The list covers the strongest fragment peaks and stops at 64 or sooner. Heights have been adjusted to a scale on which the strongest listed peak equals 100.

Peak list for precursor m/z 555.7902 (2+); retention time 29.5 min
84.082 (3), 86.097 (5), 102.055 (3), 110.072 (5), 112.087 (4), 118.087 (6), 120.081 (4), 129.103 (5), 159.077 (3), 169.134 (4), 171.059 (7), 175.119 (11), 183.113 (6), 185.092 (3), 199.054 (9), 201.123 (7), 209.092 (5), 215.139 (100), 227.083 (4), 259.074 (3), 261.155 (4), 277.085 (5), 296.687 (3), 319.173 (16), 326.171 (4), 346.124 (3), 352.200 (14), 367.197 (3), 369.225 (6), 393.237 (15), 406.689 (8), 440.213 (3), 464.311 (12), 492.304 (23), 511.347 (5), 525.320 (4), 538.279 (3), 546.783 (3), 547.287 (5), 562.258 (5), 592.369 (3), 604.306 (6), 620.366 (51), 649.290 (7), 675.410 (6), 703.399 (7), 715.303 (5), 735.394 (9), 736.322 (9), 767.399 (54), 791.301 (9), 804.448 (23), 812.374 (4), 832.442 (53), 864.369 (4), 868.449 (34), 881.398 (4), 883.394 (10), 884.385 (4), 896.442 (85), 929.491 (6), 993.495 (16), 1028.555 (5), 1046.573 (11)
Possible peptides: {"RVHVQM(ox)EPV": "99%"}
Share of listed intensity explained: 65%
Source protein: Monocarboxylate transporter 7 (SLC16A6, O15403)
Organism: Homo sapiens
Neutral mass: 1109.566 Da
What each peak is:
102.055	Imm-E
110.072	Imm-H
112.087	Imm-R-NH3
118.087	y1
215.139	y2
259.074	int(M(ox)E-H2O)
277.085	int(M(ox)E)
326.171	y3-H2O
393.237	b3
440.213	b7-NH3^2
464.311	a4
492.304	b4
546.783	precursor-H2O^2
592.369	a5
620.366	b5
703.399	b6-CH4SO
767.399	b6
832.442	b7-CH4SO
868.449	a7
896.442	b7
929.491	b8-CH4SO
993.495	b8

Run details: Sample: Homo sapiens. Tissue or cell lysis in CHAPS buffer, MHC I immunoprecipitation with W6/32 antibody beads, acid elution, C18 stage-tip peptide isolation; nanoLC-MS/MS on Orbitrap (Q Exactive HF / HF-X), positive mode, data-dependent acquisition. Experimental condition: extract: MHC class I immunoprecipitated peptides. The analysis was done without digesting the sample with a protease.